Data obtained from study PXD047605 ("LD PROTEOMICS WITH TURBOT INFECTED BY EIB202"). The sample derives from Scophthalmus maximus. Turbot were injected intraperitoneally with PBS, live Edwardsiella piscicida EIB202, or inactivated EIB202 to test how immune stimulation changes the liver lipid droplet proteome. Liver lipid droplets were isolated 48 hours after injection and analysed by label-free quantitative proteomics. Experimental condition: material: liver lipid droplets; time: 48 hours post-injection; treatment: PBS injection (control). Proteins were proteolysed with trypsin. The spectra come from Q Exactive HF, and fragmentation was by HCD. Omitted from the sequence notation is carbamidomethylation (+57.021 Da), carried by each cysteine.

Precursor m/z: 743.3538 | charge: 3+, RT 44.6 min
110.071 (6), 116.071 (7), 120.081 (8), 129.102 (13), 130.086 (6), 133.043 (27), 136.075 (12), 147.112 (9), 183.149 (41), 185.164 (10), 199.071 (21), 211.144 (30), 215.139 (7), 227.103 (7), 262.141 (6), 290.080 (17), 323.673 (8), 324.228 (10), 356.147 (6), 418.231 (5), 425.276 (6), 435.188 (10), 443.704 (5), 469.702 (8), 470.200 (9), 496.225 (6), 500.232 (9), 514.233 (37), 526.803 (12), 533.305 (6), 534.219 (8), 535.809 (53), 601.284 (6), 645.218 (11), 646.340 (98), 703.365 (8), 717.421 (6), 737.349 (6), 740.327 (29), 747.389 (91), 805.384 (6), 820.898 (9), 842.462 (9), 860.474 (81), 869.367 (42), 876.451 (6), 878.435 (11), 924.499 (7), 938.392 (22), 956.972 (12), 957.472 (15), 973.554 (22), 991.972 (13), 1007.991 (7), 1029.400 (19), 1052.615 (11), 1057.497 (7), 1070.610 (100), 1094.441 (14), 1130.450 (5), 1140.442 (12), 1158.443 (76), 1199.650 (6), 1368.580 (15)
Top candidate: APM(ox)PTPEECEPLLTPSSLDK 0.90
Formula: C95H154N22O35S2 | Theoretical neutral mass: 2227.0388 Da | Precursor error: +0.3 ppm | Neutral mass: 2227.040 Da | Cleavage: one end was not made by the enzyme | Order not fixed by the main ion series: A1-T5, P6-E7, P15-L18
Peak labels: 147.112 y1 +K, 262.141 y2 +D, 646.340 y6, 323.673 y6^2+, 747.389 y7 +T, 860.474 y8 +L, 973.554 y9 +L, 1070.610 y10 +P, 535.809 y10^2+, 1199.650 y11 +E, 514.233 b5, 740.327 b7 +PE, 869.367 b8 +E, 1029.400 b9 +C, 1158.443 b10 +E, 1368.580 b12 +PL, 129.102 y1-H2O, 130.086 y1-NH3, 842.462 y8-H2O, 526.803 y10-H2O^2+, 496.225 b5-H2O, 1094.441 b10-CH4SO, 1140.442 b10-H2O, 1130.450 a10, 737.349 p-H2O^3+, 183.149 int. PL-CO, 211.144 int. PL, 215.139 int. LT, 227.103 int. PE, 290.080 int. EC, 324.228 int. PLL, 356.147 int. PEE, 425.276 int. PLLT, 500.232 int. PSSLD, 645.218 int. PEECE, 133.043 imm. C(cam)